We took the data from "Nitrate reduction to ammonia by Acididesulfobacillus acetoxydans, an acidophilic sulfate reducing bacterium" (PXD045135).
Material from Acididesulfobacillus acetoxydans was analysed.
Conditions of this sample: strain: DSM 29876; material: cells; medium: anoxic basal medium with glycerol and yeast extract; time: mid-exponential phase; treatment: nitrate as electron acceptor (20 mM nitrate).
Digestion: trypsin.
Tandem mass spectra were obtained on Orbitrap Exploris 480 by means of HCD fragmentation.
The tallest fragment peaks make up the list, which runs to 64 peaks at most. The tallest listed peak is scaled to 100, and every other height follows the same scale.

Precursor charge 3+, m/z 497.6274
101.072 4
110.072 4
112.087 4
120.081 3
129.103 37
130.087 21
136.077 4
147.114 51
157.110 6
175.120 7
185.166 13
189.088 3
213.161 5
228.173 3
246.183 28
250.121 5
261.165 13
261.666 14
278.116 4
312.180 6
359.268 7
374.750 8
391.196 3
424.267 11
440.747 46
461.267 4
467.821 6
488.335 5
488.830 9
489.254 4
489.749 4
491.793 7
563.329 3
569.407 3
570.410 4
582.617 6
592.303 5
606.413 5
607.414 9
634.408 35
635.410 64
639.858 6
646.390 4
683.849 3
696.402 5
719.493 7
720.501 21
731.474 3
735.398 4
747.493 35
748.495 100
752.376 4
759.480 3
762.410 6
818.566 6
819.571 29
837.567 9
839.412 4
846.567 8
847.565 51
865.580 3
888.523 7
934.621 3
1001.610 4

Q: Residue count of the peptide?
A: A total of 13 residues.

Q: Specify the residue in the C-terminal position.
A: K, that is, lysine.

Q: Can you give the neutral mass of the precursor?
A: It comes to 1489.860 Da, via (m/z − 1.00728) × 3.

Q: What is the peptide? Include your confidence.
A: VLNYIEIGKKEGK, probability 0.99

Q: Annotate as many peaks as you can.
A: y_1 147.114, y_4 461.267, y_6 646.390, y_7 759.480, y_8 888.523, y_9 1001.610, y_11++ 639.858, y_12++ 696.402, b_2 213.161, y_1-H2O 129.103, y_1-NH3 130.087, a_2 185.166, imm(Y) 136.077
Apparently also in the isolation window: RPAVPILVK, charge 2, m/z 496.84; its peaks: y_2 246.183, y_3 359.268, b_4 424.267, y_5 569.407, b_6 634.408, b_7 747.493